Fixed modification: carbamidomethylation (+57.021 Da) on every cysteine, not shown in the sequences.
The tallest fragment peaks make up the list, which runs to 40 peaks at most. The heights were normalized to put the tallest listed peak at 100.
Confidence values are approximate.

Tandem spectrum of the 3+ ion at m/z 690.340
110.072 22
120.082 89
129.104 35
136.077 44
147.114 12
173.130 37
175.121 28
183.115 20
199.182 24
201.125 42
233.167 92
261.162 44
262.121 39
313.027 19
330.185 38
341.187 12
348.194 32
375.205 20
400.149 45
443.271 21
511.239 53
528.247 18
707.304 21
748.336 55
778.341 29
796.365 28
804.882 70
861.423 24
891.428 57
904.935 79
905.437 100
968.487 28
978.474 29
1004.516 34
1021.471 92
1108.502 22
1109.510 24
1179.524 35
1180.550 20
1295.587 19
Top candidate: IFSIIAEGEMHEAIKHED - 99%
Mods: none
Molecular formula: C91H141N23O30S
Share of listed intensity explained: 62%
Protein's organism: Homo sapiens
Order not shown by the fragments: I1-F2, A6-E7, G8-E9, H11-I14, H16-E17
Annotated peaks:
110.072 22 imm. H
120.082 89 imm. F
129.104 35 none
136.077 44 none
147.114 12 none
173.130 37 int SI-CO
175.121 28 none
183.115 20 int SI-H2O
199.182 24 none
201.125 42 int SI
233.167 92 a2
261.162 44 b2
262.121 39 none
313.027 19 none
330.185 38 b3-H2O
341.187 12 none
348.194 32 b3
375.205 20 none
400.149 45 y3
443.271 21 b4-H2O
511.239 53 none
528.247 18 y4
707.304 21 none
748.336 55 y13²⁺
778.341 29 none
796.365 28 y14-NH3²⁺
804.882 70 y14²⁺
861.423 24 y15²⁺
891.428 57 none
904.935 79 y16²⁺
905.437 100 y16²⁺ iso1
968.487 28 b17²⁺
978.474 29 y8
1004.516 34 none
1021.471 92 none
1108.502 22 none
1109.510 24 y9
1179.524 35 none
1180.550 20 none
1295.587 19 y11

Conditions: Taxonomy: Homo sapiens. Method used for fragmentation: HCD.